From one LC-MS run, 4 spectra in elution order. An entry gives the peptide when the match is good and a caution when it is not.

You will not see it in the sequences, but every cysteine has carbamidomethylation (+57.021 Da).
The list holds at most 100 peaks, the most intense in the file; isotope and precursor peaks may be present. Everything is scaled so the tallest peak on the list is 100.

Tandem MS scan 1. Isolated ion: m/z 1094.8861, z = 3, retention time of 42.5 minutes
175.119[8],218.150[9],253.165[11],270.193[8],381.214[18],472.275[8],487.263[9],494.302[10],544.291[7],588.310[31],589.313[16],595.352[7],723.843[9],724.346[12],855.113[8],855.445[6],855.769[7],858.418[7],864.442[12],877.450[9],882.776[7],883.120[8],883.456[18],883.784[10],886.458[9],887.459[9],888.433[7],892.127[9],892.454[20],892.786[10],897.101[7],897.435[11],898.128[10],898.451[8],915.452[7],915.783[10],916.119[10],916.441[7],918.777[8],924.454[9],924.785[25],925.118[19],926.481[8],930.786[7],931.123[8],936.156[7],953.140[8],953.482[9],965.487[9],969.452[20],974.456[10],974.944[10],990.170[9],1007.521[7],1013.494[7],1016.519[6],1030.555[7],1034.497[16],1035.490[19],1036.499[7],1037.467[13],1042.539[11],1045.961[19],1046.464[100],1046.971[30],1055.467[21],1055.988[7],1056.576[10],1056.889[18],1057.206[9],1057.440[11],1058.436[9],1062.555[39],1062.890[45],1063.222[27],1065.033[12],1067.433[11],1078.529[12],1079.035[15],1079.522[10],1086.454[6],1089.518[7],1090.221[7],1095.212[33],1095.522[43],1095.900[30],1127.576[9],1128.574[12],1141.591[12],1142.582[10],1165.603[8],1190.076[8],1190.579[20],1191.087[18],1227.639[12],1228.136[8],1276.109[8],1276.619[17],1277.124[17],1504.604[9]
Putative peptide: LRPTRTSSESIY(+79.97)SRPGSSIPGSPGHTIYAK (very low) or LRPTRTS(+79.97)SESIYSRPGSSIPGSPGHTIYAK (very low) or LRPT(+79.97)RTSSESIYSRPGSSIPGSPGHTIYAK (very low) or LRPTRTSS(+79.97)ESIYSRPGSSIPGSPGHTIYAK (very low)
Precursor neutral mass: 3281.636 Da
Ions assigned for the first candidate:
218.150 y2
381.214 y3
494.302 y4
595.352 y5
487.263 y9++
1127.576 y11
270.193 b2
1078.529 b19++
1276.109 b24++
1013.494 y10-NH3
253.165 b2-NH3
175.119 b3-H2O++
969.452 b17-H2O++
1190.076 b22-H2O++
1190.579 b22-NH3++
1079.035 b19++ isotope
1128.574 y11 isotope
1191.087 b22-NH3++ isotope
1276.619 b24++ isotope
1277.124 b24++ 2nd isotope

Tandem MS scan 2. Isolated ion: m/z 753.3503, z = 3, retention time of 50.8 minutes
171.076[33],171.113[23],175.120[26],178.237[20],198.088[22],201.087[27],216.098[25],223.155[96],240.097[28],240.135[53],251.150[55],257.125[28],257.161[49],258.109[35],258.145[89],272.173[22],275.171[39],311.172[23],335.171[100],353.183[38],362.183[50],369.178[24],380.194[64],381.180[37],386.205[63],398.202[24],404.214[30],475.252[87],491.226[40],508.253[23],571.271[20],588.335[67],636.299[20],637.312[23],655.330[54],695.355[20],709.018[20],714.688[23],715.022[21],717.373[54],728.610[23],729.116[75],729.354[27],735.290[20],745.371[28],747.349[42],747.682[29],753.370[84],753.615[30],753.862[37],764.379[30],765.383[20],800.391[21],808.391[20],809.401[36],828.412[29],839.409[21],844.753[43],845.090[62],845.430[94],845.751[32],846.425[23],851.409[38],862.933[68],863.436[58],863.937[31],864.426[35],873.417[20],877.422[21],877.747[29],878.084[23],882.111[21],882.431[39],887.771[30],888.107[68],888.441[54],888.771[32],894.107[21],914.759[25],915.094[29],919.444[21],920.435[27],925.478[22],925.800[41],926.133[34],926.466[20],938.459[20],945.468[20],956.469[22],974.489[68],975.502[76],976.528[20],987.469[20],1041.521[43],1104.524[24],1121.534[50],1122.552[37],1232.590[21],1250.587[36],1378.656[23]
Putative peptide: QSS(+79.97)LQQQKEFEQELAEQK (high)
Modified residues: phosphorylation on S3
Molecular formula: C92H149N26O38P
Intensity explained: 26%
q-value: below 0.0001
Protein's organism: Mus musculus
Precursor neutral mass: 2257.029 Da
Order taken from the database: Q1-S2, L4-K8, E11-Q12, Q17-K18
Ions assigned:
275.171 y2
404.214 y3
475.252 y4
588.335 y5
717.373 y6
974.489 y8
1121.534 y9
1250.587 y10
938.459 y15++
216.098 b2
257.161 y2-H2O
258.145 y2-NH3
386.205 y3-H2O
828.412 y7-NH3
956.469 y8-H2O
1104.524 y9-NH3
1232.590 y10-H2O
745.371 y12-NH3++
809.401 y13-NH3++
873.417 y14-NH3++
198.088 b2-H2O
398.202 b4-H3PO4
747.349 prec-H2O+++
747.682 prec-H2O+++ isotope

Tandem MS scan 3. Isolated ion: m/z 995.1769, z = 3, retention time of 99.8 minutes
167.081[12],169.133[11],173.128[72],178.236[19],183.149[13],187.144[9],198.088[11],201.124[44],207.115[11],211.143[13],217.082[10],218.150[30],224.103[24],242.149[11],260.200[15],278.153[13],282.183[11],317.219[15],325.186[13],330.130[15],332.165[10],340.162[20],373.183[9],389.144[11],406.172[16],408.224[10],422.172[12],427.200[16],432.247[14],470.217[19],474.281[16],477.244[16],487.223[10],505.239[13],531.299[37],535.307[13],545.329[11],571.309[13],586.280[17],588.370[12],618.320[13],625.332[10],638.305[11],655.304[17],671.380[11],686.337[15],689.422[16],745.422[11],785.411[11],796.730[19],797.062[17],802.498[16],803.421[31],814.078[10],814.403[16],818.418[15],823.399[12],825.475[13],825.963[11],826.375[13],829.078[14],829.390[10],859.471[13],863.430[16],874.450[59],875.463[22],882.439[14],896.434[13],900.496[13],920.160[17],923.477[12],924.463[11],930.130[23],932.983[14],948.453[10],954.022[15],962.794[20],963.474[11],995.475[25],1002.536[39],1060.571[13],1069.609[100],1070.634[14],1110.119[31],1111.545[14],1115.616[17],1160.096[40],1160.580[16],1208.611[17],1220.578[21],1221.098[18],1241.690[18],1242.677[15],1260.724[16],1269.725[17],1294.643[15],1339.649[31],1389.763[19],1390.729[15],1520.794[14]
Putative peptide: AGS(+79.97)PGSEVVTLQQFLEESNKLTSIQLK (moderate) or AGSPGS(+79.97)EVVTLQQFLEESNKLTSIQLK (very low)
Protein's organism: Mus musculus
Precursor neutral mass: 2982.509 Da
Ions assigned for the first candidate:
260.200 y2
588.370 y5
689.422 y6
802.498 y7
1260.724 y11
1389.763 y12
825.475 y14++
1060.571 y18++
1110.119 y19++
198.088 b3-H3PO4

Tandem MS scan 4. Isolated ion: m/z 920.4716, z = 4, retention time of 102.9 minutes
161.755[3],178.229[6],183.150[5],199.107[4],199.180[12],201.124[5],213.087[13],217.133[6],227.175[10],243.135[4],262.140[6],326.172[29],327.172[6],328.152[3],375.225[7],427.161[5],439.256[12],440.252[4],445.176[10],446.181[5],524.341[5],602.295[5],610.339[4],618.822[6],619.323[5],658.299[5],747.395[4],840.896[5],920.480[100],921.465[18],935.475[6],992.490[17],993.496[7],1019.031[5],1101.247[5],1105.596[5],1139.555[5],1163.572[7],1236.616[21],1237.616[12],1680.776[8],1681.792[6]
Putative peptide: LIEGLKS(+79.97)PDTSLLLPDLLPMTDPFGSTSDAVIDK (moderate) or LIEGLKSPDTS(+79.97)LLLPDLLPMTDPFGSTSDAVIDK (very low) or LIEGLKSPDT(+79.97)SLLLPDLLPMTDPFGSTSDAVIDK (very low)
Protein's organism: Mus musculus
Precursor neutral mass: 3677.857 Da
Ions assigned for the first candidate:
262.140 y2
375.225 y3
747.395 y7
935.475 y9
992.490 y10
1139.555 y11
1236.616 y12
1680.776 y16
840.896 y16++
227.175 b2
602.295 b11-H2O++
199.180 a2
201.124 internal-SL
213.087 internal-PD
243.135 internal-IE
326.172 internal-LPD
439.256 internal-LLPD
445.176 internal-PMTD
327.172 internal-LPD isotope
446.181 internal-PMTD isotope
993.496 y10 isotope
1237.616 y12 isotope
1681.792 y16 isotope

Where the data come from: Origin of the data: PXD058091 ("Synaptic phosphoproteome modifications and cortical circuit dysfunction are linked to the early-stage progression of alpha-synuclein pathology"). The biological material was derived from Mus musculus. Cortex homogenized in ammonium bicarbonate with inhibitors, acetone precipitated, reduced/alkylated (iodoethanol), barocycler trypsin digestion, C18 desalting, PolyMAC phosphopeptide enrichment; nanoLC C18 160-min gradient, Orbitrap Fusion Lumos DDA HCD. The protease here was trypsin. Acquisition: HCD on Orbitrap Fusion Lumos.